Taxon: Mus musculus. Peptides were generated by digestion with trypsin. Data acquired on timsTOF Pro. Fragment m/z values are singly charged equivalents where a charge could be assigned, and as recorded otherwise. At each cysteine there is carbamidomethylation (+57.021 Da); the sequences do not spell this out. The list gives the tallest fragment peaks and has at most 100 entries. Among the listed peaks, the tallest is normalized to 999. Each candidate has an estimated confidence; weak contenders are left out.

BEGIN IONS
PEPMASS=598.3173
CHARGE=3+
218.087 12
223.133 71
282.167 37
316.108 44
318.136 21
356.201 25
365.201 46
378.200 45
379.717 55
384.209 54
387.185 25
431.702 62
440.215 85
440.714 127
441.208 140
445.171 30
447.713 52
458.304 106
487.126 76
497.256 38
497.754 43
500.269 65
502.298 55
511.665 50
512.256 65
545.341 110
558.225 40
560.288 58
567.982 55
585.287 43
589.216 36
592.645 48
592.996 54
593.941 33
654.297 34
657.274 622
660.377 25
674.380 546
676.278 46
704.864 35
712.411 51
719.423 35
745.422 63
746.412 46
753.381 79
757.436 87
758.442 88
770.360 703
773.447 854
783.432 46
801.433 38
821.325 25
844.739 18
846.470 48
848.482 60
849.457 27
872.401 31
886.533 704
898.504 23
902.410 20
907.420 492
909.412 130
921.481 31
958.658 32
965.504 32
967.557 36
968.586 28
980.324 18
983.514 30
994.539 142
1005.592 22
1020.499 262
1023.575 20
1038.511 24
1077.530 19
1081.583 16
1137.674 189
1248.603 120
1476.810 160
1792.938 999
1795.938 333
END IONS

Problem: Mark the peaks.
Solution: 387.185 -> internal VESA, 458.304 -> y4, 545.341 -> y5, 560.288 -> b9++, 592.645 -> parent-NH3+++, 657.274 -> b5, 674.380 -> y6, 753.381 -> b13++, 770.360 -> b6, 773.447 -> y7, 886.533 -> y8, 907.420 -> b7, 1020.499 -> b8, 1248.603 -> b10, 1476.810 -> y13, 1792.938 -> parent

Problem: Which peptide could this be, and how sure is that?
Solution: CRPQDLHLVESAVLR, 99%

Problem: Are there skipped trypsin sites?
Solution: No missed sites.

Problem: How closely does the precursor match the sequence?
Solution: Calc. m/z 598.3211, error -6.3 ppm.

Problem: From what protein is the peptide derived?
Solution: V-type proton ATPase subunit E 2 (Atp6v1e2, Q9D593), residues 136 to 150.